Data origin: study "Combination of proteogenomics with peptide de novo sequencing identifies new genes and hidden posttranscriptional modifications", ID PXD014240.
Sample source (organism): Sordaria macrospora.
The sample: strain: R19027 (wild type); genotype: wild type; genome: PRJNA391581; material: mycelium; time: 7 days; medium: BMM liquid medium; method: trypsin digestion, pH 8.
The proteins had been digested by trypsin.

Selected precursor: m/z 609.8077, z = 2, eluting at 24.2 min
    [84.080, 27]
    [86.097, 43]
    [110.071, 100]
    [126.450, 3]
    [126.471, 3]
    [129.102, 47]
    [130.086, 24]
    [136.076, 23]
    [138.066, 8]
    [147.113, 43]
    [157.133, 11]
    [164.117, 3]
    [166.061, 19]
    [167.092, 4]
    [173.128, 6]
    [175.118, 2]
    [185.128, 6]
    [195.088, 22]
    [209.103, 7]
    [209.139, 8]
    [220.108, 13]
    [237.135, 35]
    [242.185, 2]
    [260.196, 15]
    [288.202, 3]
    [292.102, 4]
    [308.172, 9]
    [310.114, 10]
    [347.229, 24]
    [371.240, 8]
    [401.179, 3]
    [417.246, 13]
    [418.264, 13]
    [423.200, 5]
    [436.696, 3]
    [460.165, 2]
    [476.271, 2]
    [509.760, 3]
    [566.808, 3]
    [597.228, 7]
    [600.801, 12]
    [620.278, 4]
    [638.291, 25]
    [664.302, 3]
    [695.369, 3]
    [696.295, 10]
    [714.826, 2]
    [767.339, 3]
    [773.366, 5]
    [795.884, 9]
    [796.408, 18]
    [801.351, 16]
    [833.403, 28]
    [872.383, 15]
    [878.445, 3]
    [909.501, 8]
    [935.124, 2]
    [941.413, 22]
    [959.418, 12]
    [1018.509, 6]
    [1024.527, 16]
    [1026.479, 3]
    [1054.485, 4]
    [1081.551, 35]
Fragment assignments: imm(K-NH3) = 84.080; imm(L/I) = 86.097; imm(H) = 110.071; y1-H2O = 129.102; y1-NH3 = 130.086; imm(Y) = 136.076; y1 = 147.113; a2 = 167.092; b2 = 195.088; y2-H2O = 242.185; y2 = 260.196; b3-H2O = 292.102; b3 = 310.114; y3 = 347.229; b7^2 = 401.179; y4 = 418.264; b4 = 423.200; b8^2 = 436.696; p-H2O^2 = 600.801; b6-H2O = 620.278; b6 = 638.291; y6 = 695.369; y7 = 796.408; b7 = 801.351; b8 = 872.383; y8 = 909.501; b9-H2O = 941.413; b9 = 959.418; y9 = 1024.527; b10-H2O = 1054.485; y10 = 1081.551
ID: HGDLTNYASLK (almost certain)
Chemical formula: C53H83N15O18
Matched intensity: 71%
Source protein: Short chain dehydrogenase (SMACR_01191, A0A8S8ZXZ9)
Species: Sordaria macrospora